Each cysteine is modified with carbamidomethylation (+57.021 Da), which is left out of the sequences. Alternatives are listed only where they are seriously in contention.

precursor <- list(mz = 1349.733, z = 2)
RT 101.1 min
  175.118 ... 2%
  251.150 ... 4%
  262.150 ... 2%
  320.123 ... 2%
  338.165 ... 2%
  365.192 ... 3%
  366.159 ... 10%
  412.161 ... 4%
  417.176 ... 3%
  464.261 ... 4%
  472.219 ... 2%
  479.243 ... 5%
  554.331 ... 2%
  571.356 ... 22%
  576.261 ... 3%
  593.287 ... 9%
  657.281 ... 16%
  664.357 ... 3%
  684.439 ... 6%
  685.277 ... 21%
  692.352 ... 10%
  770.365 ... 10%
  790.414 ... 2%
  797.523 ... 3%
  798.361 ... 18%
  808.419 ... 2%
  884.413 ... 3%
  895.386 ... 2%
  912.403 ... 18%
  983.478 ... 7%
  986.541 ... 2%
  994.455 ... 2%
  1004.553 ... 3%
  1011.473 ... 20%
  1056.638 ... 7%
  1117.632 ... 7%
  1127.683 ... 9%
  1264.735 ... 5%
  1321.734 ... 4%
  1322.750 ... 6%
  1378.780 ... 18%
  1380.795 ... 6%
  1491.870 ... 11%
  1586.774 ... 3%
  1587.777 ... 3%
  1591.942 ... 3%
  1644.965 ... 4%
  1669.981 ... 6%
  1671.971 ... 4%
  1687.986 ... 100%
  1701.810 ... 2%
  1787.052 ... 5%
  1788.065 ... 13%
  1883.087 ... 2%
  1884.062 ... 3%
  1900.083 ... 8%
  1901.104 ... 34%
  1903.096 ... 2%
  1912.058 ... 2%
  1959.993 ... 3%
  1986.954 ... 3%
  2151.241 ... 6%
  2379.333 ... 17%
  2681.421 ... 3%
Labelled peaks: 175.118 y1 | 262.150 y2 | 571.356 y5 | 684.439 y6 | 797.523 y7 | 1056.638 y10 | 1127.683 y11 | 1264.735 y12 | 1378.780 y14 | 1491.870 y15 | 1687.986 y17 | 1787.052 y18 | 1901.104 y19 | 2151.241 y21 | 2379.333 y23 | 320.123 b3 | 417.176 b4 | 685.277 b6 | 798.361 b7 | 912.403 b8 | 1011.473 b9 | 554.331 y5-NH3 | 1669.981 y17-H2O | 1883.087 y19-H2O | 1884.062 y19-NH3 | 657.281 a6 | 770.365 a7 | 884.413 a8 | 983.478 a9 | 251.150 int(HI) | 365.192 int(HIN) | 366.159 int(PMH) | 464.261 int(HINV) | 479.243 int(PMHI) | 593.287 int(PMHIN) | 692.352 int(PMHINV)
Best hit: GFDPMHINVPVIGGHAGTTIIPLVSR
How sure: 99%
Modifications: none
Formula: C122H196N34O33S
Matched intensity: 80%
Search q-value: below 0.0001
Observed mass: 2697.451 Da
Stretches of unproven order: G1-D3, P10-V11, G17-T19, P22-V24

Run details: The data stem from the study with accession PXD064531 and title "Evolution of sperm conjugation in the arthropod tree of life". Recorded for this sample: organism: Cuerna striata; material: spermatostyles (pooled from several males); extract: SDS-PAGE gel slice, in-gel tryptic digest; fraction: gel slice 3. The proteins underwent trypsin digestion. Instrument = Orbitrap Fusion Lumos.